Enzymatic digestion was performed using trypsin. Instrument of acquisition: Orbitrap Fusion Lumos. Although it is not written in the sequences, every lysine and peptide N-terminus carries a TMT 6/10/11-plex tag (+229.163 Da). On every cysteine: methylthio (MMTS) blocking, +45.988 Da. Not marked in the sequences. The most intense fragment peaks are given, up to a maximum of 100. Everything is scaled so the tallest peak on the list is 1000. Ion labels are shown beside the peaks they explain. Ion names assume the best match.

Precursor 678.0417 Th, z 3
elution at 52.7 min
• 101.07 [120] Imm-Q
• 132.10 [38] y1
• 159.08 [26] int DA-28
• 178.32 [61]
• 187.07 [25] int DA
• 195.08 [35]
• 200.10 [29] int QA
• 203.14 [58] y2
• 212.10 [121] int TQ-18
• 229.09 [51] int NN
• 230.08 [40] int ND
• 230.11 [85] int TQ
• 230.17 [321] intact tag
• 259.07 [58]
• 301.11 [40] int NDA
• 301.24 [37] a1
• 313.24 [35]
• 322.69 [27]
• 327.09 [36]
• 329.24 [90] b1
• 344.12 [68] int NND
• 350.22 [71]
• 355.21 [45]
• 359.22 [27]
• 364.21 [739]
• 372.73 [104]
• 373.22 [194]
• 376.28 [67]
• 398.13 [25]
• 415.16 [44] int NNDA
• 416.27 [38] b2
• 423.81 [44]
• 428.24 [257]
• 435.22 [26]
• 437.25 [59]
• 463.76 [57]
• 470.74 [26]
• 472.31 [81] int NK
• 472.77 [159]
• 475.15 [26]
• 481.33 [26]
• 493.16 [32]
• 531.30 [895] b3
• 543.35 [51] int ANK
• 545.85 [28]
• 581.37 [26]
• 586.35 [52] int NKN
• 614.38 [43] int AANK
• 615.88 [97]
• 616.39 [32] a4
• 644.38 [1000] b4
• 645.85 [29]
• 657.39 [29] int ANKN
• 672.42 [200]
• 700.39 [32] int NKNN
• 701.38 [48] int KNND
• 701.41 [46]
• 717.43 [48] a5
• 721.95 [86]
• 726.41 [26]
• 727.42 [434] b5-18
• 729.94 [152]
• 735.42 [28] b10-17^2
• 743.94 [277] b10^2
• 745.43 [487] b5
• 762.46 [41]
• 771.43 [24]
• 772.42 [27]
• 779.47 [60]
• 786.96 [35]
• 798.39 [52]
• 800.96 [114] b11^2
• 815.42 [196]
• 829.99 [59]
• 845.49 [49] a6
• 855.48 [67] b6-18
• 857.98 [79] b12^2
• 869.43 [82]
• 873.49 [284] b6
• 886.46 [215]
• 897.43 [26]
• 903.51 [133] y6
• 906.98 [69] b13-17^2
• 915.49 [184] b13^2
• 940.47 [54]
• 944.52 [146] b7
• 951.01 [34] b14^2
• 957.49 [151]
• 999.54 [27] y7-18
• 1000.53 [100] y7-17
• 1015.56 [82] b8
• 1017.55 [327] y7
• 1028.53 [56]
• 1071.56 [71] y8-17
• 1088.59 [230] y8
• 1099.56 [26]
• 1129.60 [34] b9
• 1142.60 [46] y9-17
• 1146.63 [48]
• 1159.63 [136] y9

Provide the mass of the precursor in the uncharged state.
First m/z − 1.00728, then × 3: 2031.103 Da.

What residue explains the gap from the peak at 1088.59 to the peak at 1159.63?
gap=71.04; residue=alanine (A); residue mass=71.04

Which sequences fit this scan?
VSDLTQAANKNNDAL (confidence 99%)

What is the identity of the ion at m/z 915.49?
Ion b13^2 is the peak at m/z 915.49: the first 13 residues (VSDLTQAANKNND), charge 2+.